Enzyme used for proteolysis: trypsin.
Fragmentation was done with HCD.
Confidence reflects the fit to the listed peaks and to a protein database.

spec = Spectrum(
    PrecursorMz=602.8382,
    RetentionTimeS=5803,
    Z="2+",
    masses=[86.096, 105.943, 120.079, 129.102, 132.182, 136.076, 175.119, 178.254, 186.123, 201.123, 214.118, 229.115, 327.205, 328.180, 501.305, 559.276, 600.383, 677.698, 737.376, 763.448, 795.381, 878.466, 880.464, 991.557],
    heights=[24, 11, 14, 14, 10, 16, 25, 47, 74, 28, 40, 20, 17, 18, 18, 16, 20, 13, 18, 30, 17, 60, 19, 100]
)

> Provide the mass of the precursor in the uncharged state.
That works out to 1203.662 Da: (m/z − 1.00728) × 2.

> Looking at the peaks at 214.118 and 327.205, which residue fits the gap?
The residue matching the gap of 113.087 is leucine or isoleucine (L/I), residue mass 113.084.

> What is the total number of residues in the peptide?
Residues: 10.

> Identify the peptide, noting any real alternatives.
* NVLDYVNVIR 0.99

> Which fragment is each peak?
L/I immonium 86.10, Y immonium 136.08, y1 175.12, a2 186.12, b2 214.12, b3 327.21, y4 501.31, y5 600.38, y6 763.45, y7 878.47, y8 991.56

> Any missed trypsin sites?
It has none.

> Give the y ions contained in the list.
y1, y4, y5, y6, y7 and y8.

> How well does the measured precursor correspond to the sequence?
By calculation the m/z is 602.8379, which means an error of +0.6 ppm.